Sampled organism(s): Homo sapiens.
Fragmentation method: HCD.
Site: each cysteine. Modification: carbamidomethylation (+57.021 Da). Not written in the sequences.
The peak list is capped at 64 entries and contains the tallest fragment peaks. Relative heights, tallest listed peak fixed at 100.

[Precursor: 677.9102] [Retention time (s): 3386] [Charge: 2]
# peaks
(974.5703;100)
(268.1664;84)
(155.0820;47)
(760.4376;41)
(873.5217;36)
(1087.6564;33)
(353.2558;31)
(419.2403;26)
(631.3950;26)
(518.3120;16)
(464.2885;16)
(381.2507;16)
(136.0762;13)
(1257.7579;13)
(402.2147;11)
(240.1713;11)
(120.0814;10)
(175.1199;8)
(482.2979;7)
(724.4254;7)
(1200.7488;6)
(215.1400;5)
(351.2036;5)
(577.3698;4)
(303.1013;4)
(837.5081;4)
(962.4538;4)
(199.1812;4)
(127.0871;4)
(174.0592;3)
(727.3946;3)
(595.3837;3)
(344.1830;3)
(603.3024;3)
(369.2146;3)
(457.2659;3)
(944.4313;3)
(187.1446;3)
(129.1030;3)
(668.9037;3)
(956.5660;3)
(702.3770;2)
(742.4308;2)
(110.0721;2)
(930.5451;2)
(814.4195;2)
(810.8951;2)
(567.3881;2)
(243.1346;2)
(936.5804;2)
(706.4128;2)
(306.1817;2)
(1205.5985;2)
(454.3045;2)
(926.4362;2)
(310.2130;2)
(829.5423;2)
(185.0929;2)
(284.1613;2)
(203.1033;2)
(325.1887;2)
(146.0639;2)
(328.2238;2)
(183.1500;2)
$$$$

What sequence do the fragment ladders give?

A neutral mass of 1353.806 Da follows from the precursor at m/z 677.9102 with charge 2+.

With water plus a proton (19.018) as the starting point, the y ladder from the C-terminus reads:
y1 175.1199: +156.1021 = R
y3 419.2403: +244.1204 = a gap that fits F + P, or L/I + M (order open)
y4 518.3120: +99.0717 = V
y5 631.3950: +113.0830 = L/I
y6 760.4376: +129.0426 = E
y7 873.5217: +113.0841 = L/I
y8 974.5703: +101.0486 = T
y9 1087.6564: +113.0861 = L/I
y10 1200.7488: +113.0924 = L/I
y11 1257.7579: +57.0091 = G
Remainder from the last y ion to MH+: 97.06 = P

Reading from the N-terminal end, the b series starts at a proton (1.007):
b2 155.0820: +154.0747 = a gap that fits G + P (order open)
b3 268.1664: +113.0844 = L/I
b4 381.2507: +113.0843 = L/I
b5 482.2979: +101.0472 = T
b6 595.3837: +113.0858 = L/I
b7 724.4254: +129.0417 = E
b8 837.5081: +113.0827 = L/I
b9 936.5804: +99.0723 = V
Interval from the last b ion to the full peptide (MH+ less H2O): 400.22 = a stretch that the mass alone does not identify

Reading, N- to C-terminus: PGLLTLELV(244.1204 Da)R (unresolved stretches are given as masses). L is written for L/I.

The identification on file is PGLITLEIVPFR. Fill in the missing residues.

244.1204 Da is PF, whose residues add up to 244.121.
Whole peptide: calculated 1353.802 Da, measured 1353.806.

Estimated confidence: confident, 99%
Fragment ions:
ion	m/z
y1	175.12
y3	419.24
y4	518.31
y5	631.40
y6	760.44
y7	873.52
y8	974.57
y9	1087.66
y10	1200.75
y11	1257.76
b2	155.08
b3	268.17
b4	381.25
b5	482.30
b6	595.38
b7	724.43
b8	837.51
b9	936.58
y3-NH3	402.21
y6-H2O	742.43
y8-H2O	956.57
b5-H2O	464.29
b6-H2O	577.37
b7-H2O	706.41
a2	127.09
a3	240.17
a4	353.26
a5	454.30
a6	567.39
precursor-H2O++	668.90
int IT-CO	187.14
int IT	215.14
int LE	243.13
int IVP	310.21
int LIT	328.22
int TLE	344.18
int ITLE	457.27
Imm-F	120.08